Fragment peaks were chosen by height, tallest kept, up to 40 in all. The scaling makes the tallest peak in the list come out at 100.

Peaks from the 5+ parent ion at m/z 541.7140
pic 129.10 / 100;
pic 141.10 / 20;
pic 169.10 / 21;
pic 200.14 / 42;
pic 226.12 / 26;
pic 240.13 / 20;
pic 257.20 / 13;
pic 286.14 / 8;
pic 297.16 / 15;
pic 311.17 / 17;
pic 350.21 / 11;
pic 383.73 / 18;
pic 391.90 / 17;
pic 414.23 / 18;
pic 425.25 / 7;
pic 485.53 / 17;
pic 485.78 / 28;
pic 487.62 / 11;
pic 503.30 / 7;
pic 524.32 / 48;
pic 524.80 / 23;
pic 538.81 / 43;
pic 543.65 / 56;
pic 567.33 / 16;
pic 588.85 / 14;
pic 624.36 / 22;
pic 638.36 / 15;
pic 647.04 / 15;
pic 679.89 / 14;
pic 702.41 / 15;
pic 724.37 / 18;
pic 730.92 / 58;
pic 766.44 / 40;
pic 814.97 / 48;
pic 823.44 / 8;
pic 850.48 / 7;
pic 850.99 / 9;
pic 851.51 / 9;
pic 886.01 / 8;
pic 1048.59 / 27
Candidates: {"PQAKAAAKPAAAPAGGVAKPKVGKSRNY": "99%"}
Molecular formula: C120H202N38O33
Calculated mass: 2703.5297 Da
Precursor error: +1.5 ppm
Share of listed intensity explained: 69%
Source protein: Large ribosomal subunit protein eL6 (LOC113503104, A0A7E5WJ27)
Position in protein: 4-31
Taxon: Trichoplusia ni
Precursor neutral mass: 2703.534 Da
Fragment assignments: PA-CO internal = 141.10, PA internal = 169.10, AK internal = 200.14, b2 = 226.12, b5-NH3++ = 240.13, b3 = 297.16, b7-NH3++ = 311.17, b8++ = 383.73, b13+++ = 391.90, b4 = 425.25, y14+++ = 487.62, b11++ = 503.30, y9++ = 524.80, b12++ = 538.81, y16+++ = 543.65, b6 = 567.33, y10++ = 588.85, y11++ = 624.36, b7 = 638.36, y20+++ = 647.04, b16++ = 679.89, y13++ = 702.41, y6 = 724.37, y14++ = 730.92, y16++ = 814.97, y7 = 823.44, y17++ = 850.48, y17++ isotope = 850.99, y18++ = 886.01, y9 = 1048.59

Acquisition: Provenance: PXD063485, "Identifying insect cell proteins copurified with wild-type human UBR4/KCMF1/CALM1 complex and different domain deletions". Origin (species): Trichoplusia ni. Sample details: strain: High Five cells; material: purified recombinant human UBR4/KCMF1/CALM1 complex with copurified insect proteins; extract: HisTrap affinity and size-exclusion purification. Peptides were generated by digestion with Asp-N. The fragmentation method was HCD, and the measurements were made on Orbitrap Exploris 480.